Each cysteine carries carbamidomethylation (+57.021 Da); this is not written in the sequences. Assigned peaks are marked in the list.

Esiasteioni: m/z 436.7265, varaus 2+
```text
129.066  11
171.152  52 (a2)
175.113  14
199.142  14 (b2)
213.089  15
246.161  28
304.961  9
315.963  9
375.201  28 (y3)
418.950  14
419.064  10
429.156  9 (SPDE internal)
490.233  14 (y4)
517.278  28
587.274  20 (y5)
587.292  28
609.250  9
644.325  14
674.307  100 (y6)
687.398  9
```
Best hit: VVSPDEAR (almost certain, 99%)
Modifications: none
Formula: C36H61N11O14
Calculated monoisotopic mass: 871.4399 Da
Error: -1.7 ppm
Matched intensity: 54%
Bonds covered: 4 of 7
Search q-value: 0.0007

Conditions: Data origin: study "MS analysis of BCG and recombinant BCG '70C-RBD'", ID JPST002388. Sample details: organism: Mycobacterium bovis BCG; medium: Sauton medium; extract: SDS-PAGE gel band, in-gel trypsin digest. Digestion: trypsin. Acquisition was done on TripleTOF 5600.